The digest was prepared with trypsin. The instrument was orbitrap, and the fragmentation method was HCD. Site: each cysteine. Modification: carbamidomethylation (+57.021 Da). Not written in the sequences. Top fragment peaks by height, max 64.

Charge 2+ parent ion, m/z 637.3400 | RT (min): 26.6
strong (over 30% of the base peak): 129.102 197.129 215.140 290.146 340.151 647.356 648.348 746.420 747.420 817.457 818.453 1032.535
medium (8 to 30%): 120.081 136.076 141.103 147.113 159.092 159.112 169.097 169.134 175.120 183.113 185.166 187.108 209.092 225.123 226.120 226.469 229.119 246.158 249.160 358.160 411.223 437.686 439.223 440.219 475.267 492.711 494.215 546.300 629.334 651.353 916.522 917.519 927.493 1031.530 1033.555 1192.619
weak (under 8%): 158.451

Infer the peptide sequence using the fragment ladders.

The precursor, m/z 637.3400 with charge state 2+, has neutral mass 1272.665 Da.

With water plus a proton (19.018) as the starting point, the y ladder from the C-terminus reads:
y1 175.120: +156.102 = R
y2 246.158: +71.038 = A
y4 475.267: +229.109 = a mass that would fit Q + T
y5 546.300: +71.033 = A
y6 647.356: +101.056 = T
y7 746.420: +99.064 = V
y8 817.457: +71.037 = A
y9 916.522: +99.065 = V
y10 1031.530: +115.008 = D
From the end of the y ladder to the whole peptide (MH+): 242.14 = a mass that would fit E + L/I, or K + N

b fragments, read from the N-terminus, starting with one proton (1.007):
b(n) 358.160: +357.153 = an unresolved gap
b(n) 927.493: +569.333 = an unresolved gap
Between the last b ion and the whole peptide (MH+ - H2O): 328.17 = an unresolved gap

From b 927.493, y 475.267 and the neutral mass: 128.08 = Q
From b 927.493, y 246.158 and the neutral mass: 101.03 = T

Sequence with mass gaps: [242.14 Da]DVAVTAQTAR.

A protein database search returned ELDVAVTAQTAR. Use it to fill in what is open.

242.14 = EL (calculated 242.127)
Total: 1272.667 Da calculated, 1272.665 Da from the precursor.

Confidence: 0.99
Peaks accounted for: [(175.120, "y1"), (246.158, "y2"), (475.267, "y4"), (546.300, "y5"), (647.356, "y6"), (746.420, "y7"), (817.457, "y8"), (916.522, "y9"), (1031.530, "y10"), (358.160, "b3"), (927.493, "b9"), (629.334, "y6-18"), (225.123, "b2-18"), (340.151, "b3-18"), (439.223, "b4-18"), (215.140, "a2")]